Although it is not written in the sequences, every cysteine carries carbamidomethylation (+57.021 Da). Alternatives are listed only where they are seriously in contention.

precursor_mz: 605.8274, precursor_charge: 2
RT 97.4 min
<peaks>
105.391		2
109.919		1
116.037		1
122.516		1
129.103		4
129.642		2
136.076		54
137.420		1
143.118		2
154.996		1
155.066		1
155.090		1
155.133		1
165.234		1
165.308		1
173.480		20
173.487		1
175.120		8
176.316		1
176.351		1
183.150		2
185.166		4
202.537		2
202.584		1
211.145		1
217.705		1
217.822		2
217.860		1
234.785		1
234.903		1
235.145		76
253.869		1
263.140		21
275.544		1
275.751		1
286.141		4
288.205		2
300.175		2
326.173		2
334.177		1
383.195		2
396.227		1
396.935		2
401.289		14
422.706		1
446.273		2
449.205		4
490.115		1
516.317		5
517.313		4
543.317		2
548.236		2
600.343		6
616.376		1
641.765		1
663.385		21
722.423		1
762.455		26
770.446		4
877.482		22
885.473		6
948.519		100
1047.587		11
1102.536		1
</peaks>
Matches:
#1 YVADVFDILR, secure
Calculated monoisotopic mass: 1209.6394 Da | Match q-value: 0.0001 | Protein match: Glu/Leu/Phe/Val dehydrogenase family protein (DVU_0964, Q72DG5) | Taxon: Nitratidesulfovibrio vulgaris | Neutral mass: 1209.640 Da | Order taken from the database: none
Fragment annotation: 136.076 = immonium Y, 175.120 = y1, 235.145 = a2, 263.140 = b2, 286.141 = int(VAD), 288.205 = y2, 334.177 = b3, 401.289 = y3, 449.205 = b4, 516.317 = y4, 663.385 = y5, 762.455 = y6, 877.482 = y7, 948.519 = y8, 1047.587 = y9
Probable second peptide in the scan: VLNPLGQPIDGLGPLDAK (3+), giving 543.317 = y5, 722.423 = b7, 770.446 = y8, 885.473 = y9

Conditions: Material from Nitratidesulfovibrio vulgaris str. Hildenborough was analysed. Cell pellets freeze-thaw lysed, deoxycholate, DTT/IAA, in-solution trypsin digestion, BSA spike, C18 ziptip desalting; nanoLC C18 120-min gradient, Orbitrap Fusion positive mode, CID MS2 in ion trap, label-free. Experimental condition: strain: Hildenborough DSM 644; material: whole cell pellet; treatment: no sulfamethoxazole; dose: 0 µM; medium: hydrogen, acetate, sulfate; time: day 31, late stationary phase; extract: tryptic digest of crude extract. The enzyme used for digestion was trypsin. These are HCD spectra acquired on Orbitrap Fusion.